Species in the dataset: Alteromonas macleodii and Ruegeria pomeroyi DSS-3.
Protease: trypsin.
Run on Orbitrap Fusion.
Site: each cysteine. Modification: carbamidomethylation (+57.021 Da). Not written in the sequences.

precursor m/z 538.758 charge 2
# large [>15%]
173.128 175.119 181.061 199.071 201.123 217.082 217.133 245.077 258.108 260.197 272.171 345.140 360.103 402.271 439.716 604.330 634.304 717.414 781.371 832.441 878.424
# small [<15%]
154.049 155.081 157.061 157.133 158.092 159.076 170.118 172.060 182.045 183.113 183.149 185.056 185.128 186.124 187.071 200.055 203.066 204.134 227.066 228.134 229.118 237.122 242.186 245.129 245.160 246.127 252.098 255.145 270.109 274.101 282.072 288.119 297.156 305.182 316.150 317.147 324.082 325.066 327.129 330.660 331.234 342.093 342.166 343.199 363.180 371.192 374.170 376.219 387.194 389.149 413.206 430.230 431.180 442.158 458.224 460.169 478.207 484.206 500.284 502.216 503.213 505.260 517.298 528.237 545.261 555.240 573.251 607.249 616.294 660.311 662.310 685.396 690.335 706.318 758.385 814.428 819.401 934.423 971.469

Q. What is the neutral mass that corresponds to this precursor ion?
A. First m/z − 1.00728, then × 2: 1075.501 Da.

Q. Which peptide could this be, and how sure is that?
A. DEDLSDAALK
P(correct): 0.99

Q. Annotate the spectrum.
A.
  217.082 a2
  245.077 b2
  604.330 y6
  832.441 y8
  360.103 b3
  717.414 y7
  260.197 y2
  345.140 int(SDAA)
  402.271 y4
  274.101 int(SDA)
  331.234 y3
  517.298 y5
  342.093 b3-H2O
  316.150 int(DLS)
  431.180 int(DLSD)
  227.066 b2-H2O
  814.428 y8-H2O
  242.186 y2-H2O
Looks chimeric with: AADLVEDGMR [z=2] - y1 175.119, b3 258.108, y3 363.180, b4 371.192, y4 478.207, y5 607.249, y6 706.318, y7 819.401, y8 934.423